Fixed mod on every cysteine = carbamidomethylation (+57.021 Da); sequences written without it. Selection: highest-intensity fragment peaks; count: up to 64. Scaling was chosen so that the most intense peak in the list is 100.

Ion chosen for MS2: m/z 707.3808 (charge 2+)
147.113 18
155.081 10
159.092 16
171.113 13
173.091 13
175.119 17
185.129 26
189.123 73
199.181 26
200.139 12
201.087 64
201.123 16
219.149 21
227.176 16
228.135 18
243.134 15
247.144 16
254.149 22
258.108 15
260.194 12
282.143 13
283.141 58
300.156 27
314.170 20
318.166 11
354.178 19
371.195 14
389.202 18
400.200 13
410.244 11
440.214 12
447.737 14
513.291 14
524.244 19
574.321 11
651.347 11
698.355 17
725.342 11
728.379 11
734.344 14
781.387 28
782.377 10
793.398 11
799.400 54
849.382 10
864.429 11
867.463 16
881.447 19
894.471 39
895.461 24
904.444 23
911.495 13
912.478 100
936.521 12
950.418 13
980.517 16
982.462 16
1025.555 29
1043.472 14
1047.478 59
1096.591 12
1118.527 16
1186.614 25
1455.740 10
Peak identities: {"912.48": "b9", "189.12": "y2", "799.40": "b8", "894.47": "b9-H2O", "1025.56": "b10", "781.39": "b8-H2O", "300.16": "y3-H2O", "1186.61": "y11", "895.46": "b9-NH3", "314.17": "int LAE", "389.20": "y4", "228.14": "b3", "698.36": "b7", "258.11": "int AEG", "371.20": "y4-H2O", "171.11": "b2", "1096.59": "b11", "200.14": "a3", "318.17": "y3", "782.38": "b8-NH3"}
Proposed peptide: IGGVQQDTILAEGL (very high)
Modified residues: none
Formula: C61H104N16O22
Theoretical neutral mass: 1412.7511 Da
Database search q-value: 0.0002
From protein: Prohibitin (Phb2, A0A8C2QFN4)
Protein's organism: Cricetulus griseus
Precursor neutral mass: 1412.747 Da
Order not fixed by the main ion series: I1-G2, V4-D7, G13-L14

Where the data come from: The sample material stems from Cricetulus griseus. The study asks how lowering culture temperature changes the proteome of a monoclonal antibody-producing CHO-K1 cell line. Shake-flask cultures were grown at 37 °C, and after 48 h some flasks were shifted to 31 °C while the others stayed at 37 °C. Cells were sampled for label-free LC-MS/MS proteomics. Conditions of this sample: strain: CHO-K1 (monoclonal antibody producing); material: cells; medium: SFM-II; treatment: 37 °C (no shift). Proteolysis was carried out with trypsin. Fragmentation: HCD; instrument: Orbitrap Eclipse.